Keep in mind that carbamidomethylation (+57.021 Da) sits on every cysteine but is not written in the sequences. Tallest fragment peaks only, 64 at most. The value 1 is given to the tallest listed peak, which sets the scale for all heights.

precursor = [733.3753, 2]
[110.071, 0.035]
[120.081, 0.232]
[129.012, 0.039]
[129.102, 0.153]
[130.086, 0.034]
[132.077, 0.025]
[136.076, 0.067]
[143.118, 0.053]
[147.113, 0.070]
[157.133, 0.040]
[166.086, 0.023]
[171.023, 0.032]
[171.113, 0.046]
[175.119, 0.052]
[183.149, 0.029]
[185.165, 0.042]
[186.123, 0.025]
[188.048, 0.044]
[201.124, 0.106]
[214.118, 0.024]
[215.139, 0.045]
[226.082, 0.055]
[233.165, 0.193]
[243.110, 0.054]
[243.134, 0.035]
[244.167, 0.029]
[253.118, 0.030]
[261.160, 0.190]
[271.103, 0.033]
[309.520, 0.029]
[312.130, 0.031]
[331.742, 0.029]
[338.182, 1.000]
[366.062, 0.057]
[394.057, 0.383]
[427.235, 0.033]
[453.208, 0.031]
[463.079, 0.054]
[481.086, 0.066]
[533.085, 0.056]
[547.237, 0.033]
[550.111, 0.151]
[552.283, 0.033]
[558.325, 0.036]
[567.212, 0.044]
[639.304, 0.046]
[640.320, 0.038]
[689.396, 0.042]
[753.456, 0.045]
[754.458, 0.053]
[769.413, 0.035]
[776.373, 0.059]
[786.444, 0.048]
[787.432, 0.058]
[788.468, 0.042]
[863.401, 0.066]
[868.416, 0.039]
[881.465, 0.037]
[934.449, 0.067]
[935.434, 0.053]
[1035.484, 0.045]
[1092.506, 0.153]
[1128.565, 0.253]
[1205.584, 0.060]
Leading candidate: FILGTASHSVDYR - high, 99%
Modified residues: none; Calculated monoisotopic mass: 1464.7361 Da; Error: -0.1 ppm; Intensity explained: 53%; Source protein: FAD-dependent oxidoreductase domain-containing protein 2 (FOXRED2, Q8IWF2); Residues: 380-392; Protein's organism: Homo sapiens; Observed mass: 1464.736 Da
Explained peaks: y1 175.119 | y2 338.182 | y3 453.208 | y4 552.283 | y5 639.304 | y6 776.373 | y7 863.401 | y8 934.449 | y9 1035.484 | y10 1092.506 | y11 1205.584 | b2 261.160 | b11 1128.565 | a2 233.165 | internal LG-28 143.118 | internal LG 171.113 | internal SHS 312.130 | H immonium 110.071 | F immonium 120.081 | Y immonium 136.076

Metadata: The sample under study is from Homo sapiens. Acquired with HCD fragmentation.